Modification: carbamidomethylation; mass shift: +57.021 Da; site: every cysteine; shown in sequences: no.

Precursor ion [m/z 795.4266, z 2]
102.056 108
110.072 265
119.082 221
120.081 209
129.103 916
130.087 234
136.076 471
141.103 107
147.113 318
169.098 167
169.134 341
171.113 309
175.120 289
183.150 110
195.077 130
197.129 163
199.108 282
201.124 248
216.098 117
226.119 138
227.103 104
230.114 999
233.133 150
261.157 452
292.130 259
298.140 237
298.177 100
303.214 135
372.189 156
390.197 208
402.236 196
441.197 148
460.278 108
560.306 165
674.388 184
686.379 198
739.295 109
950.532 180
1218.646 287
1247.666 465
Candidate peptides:
1. TQLPAEYIELEKR (99%)
PTMs: none | Chemical formula: C71H116N18O23 | Theoretical neutral mass: 1588.8461 Da | Explained intensity: 31% | Organism: Neurospora crassa | Observed mass: 1588.839 Da | Order taken from the database: T1-Q2, P4-E6, Y7-I8, E9-E11
Fragment annotation: {"102.06": "Imm-E", "136.08": "Imm-Y", "175.12": "y1", "230.11": "b2", "298.14": "internal PAE", "303.21": "y2", "674.39": "y5", "950.53": "y7", "1247.67": "y10"}

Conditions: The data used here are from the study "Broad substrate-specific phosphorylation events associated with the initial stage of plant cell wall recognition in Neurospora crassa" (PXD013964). Species sampled: Neurospora crassa. Recorded for this sample: strain: FGSC 2489; genotype: wild type; medium: Vogel's salts, pre-grown on 2% sucrose; treatment: cellobiose; dose: 0.5%; time: 2 minute. Digestion of the proteins employed trypsin. The spectra were recorded on Q Exactive.